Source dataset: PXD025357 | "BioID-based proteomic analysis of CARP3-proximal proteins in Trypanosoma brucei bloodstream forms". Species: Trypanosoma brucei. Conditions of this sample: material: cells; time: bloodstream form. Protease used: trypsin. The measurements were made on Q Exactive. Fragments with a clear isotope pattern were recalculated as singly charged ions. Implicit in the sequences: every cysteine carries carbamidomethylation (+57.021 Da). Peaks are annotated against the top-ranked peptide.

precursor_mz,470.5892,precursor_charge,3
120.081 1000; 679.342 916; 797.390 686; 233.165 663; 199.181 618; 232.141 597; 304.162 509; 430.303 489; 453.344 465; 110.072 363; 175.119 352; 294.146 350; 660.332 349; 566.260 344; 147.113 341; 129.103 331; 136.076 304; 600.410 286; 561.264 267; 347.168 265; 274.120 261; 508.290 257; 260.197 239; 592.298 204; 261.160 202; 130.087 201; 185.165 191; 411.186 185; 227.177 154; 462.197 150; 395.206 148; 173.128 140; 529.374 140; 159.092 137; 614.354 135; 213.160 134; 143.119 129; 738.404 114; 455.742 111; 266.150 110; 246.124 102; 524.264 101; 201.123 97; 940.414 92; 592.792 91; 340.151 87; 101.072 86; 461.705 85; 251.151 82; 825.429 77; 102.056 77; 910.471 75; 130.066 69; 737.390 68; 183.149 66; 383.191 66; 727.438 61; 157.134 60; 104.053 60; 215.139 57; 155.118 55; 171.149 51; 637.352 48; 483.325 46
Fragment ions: y_1 +R (175.119); y_2 +G (232.141); y_3 +N[Deamidated] (347.168); y_4 +D (462.197); y_5 +V (561.264); y_6 +V (660.332); y_7 +H (797.390); y_8 +L (910.471); y_8²⁺ (455.742); y_10²⁺ +SW (592.298); b_2 +II (227.177); a_2 (199.181); int SWLH (524.264); Imm-H (110.072); Imm-W (159.092)
Suggested sequence: IISWLHVVDN[Deamidated]GR
Confidence in the match: 0.99
Modified residues: deamidation on N10
Theoretical neutral mass: 1408.7463 Da
Explained intensity: 30%
Bonds covered: 9 of 11
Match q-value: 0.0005
From protein: Fatty acyl CoA synthetase 2 (Tb09.160.2780, Q38FB9)
Position in protein: 247-258
Precursor neutral mass: 1408.746 Da